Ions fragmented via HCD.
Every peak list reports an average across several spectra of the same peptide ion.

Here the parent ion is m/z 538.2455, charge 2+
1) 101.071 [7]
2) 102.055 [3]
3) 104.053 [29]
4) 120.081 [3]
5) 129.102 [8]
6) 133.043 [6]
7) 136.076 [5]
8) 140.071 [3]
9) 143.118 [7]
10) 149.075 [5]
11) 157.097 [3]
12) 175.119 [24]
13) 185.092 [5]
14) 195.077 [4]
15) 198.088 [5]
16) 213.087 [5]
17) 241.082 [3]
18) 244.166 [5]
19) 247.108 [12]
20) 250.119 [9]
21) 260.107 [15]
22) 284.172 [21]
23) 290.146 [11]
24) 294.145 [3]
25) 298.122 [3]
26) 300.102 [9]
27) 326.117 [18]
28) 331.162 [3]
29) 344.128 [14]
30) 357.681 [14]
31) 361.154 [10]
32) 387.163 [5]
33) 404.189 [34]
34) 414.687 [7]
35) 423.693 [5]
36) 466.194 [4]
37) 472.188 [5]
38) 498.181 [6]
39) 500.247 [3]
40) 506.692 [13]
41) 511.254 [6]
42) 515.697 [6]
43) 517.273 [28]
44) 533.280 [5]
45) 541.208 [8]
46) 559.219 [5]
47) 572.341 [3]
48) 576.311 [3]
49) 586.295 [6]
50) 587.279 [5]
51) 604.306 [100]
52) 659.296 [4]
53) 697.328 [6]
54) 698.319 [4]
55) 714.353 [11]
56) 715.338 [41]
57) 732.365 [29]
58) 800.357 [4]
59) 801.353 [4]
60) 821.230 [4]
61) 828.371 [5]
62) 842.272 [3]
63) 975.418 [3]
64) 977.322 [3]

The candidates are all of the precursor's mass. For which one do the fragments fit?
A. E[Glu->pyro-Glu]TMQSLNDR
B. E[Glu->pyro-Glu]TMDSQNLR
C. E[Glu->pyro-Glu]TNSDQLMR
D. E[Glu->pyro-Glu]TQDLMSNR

A, that is, E[Glu->pyro-Glu]TMQSLNDR. Count the b and y ions that match: 10 for A, 4 for B, 2 for C and 2 for D.

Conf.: 0.99
Matched peaks: 101.071 is Q immonium, 104.053 is M immonium, 175.119 is y1, 185.092 is a2, 195.077 is b2-H2O, 213.087 is b2, 260.107 is int(MQ), 290.146 is y2, 294.145 is y5-NH3²⁺, 326.117 is b3-H2O, 344.128 is b3, 357.681 is y6-H2O²⁺, 361.154 is int(TMQ), 387.163 is y3-NH3, 404.189 is y3, 423.693 is y7-NH3²⁺, 472.188 is b4, 500.247 is y4-NH3, 517.273 is y4, 541.208 is b5-H2O, 559.219 is b5, 586.295 is y5-H2O, 587.279 is y5-NH3, 604.306 is y5, 714.353 is y6-H2O, 715.338 is y6-NH3, 732.365 is y6